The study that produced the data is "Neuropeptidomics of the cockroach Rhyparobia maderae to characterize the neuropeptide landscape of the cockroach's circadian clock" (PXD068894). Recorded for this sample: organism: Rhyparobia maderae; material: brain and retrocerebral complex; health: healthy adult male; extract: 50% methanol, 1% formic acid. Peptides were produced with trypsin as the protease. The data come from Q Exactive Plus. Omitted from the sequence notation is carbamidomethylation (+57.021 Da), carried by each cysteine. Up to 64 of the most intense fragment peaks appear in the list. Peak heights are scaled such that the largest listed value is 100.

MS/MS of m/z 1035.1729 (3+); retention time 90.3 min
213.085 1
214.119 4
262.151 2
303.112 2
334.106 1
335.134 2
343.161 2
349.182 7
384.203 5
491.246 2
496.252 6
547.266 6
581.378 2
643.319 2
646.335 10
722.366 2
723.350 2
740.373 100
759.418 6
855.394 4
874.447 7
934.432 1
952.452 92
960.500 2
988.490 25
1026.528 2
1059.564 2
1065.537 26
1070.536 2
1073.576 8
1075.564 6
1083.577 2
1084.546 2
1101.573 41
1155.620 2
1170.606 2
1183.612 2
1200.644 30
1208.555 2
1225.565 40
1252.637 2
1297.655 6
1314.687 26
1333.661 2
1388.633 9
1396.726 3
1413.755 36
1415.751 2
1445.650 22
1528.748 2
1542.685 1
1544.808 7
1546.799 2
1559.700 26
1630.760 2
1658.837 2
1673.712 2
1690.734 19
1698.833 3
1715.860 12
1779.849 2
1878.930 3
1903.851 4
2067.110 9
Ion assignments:
262.151,y2 +SR
349.182,y3 +S
496.252,y4 +F
643.319,y5 +F
740.373,y6 +P
855.394,y7 +D
952.452,y8 +P
1065.537,y9 +L
1225.565,y10 +C
1388.633,y11 +Y
1445.650,y12 +G
1559.700,y13 +N
1690.734,y14 +M
1903.851,y16 +NV
384.203,b3 +VFH
547.266,b4 +Y
646.335,b5 +V
759.418,b6 +L
874.447,b7 +D
988.490,b8 +N
1101.573,b9 +L
1200.644,b10 +V
1314.687,b11 +N
1413.755,b12 +V
1658.837,b14 +MN
1715.860,b15 +G
1878.930,b16 +Y
722.366,y6-H2O
723.350,y6-NH3
1673.712,y14-NH3
1084.546,b9-NH3
1183.612,b10-NH3
1297.655,b11-NH3
1396.726,b12-NH3
1698.833,b15-NH3
960.500,a8
1073.576,a9
214.119,internal VN
303.112,internal MNG
335.134,internal NGY
343.161,internal LDN
Putative peptide: VFHYVLDNLVNVMNGYCLPDPFFSSR
Probability correct: 99%
Formula: C143H207N35O39S2
Matched intensity: 92%
Measured neutral mass: 3102.497 Da